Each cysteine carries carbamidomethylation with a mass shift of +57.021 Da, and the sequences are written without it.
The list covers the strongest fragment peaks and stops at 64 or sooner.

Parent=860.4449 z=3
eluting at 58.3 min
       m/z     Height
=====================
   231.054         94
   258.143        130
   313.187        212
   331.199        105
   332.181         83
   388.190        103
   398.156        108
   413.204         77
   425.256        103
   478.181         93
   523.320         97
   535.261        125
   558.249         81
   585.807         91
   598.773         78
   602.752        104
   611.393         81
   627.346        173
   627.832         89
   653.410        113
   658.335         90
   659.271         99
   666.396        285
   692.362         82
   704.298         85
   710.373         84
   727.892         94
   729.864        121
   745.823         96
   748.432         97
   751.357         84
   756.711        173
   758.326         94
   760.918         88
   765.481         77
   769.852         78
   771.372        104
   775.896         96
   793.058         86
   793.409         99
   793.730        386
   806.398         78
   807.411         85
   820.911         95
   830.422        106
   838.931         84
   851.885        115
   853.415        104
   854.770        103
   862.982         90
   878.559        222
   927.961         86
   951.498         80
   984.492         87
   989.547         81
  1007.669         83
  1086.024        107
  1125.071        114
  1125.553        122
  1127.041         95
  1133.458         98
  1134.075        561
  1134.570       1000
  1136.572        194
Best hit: LAQPDSLSKEEEVDCLVLQLHR
Confidence in the match: high, 90%
Chemical formula: C110H183N31O38S | Bonds covered: 8 of 21 | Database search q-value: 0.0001 | Measured neutral mass: 2578.313 Da
Fragment assignments:
y(3) 425.256
y(5) 666.396
y(6) 765.481
y(7) 878.559
y(15)++ 927.961
y(19)++ 1134.075
b(3) 313.187
b(14)++ 771.372
b(20)++ 1134.570
y(6)-NH3 748.432
y(9)-NH3 1136.572
y(19)-H2O++ 1125.071
b(20)-H2O++ 1125.553
p-NH3+++ 854.770
PDSL internal 413.204

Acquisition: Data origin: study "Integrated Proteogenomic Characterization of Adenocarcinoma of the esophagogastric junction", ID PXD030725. This sample is of Homo sapiens origin. Recorded for this sample: material: esophagogastric junction tissue. Digestion of the proteins employed trypsin. Measurements were performed with autoflex as the instrument.